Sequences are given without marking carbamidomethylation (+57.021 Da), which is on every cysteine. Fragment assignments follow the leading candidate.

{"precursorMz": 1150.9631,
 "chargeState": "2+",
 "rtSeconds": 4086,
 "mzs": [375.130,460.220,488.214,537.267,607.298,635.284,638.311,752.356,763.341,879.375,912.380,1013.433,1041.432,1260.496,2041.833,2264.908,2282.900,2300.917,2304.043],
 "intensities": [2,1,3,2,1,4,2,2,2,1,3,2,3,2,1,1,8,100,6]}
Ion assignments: 375.13 [b3], 460.22 [a4], 488.21 [b4], 537.27 [y5], 635.28 [b5], 638.31 [y6], 752.36 [y7], 763.34 [b6], 912.38 [y8], 1013.43 [y9], 1041.43 [b8], 1260.50 [y11], 2041.83 [y17], 2300.92 [parent]
Ranking:
#1 CVDLFQDYSCTCNTGFEGK (0.99)
Mods: only the fixed ones
Chemical formula: C96H141N25O35S3
Theoretical neutral mass: 2299.9184 Da
Precursor mass error: -2.9 ppm
Cleavages seen: 11 of 18
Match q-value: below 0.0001

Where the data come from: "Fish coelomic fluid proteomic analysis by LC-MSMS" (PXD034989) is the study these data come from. enzyme=trypsin. For these measurements the instrument was timsTOF Pro.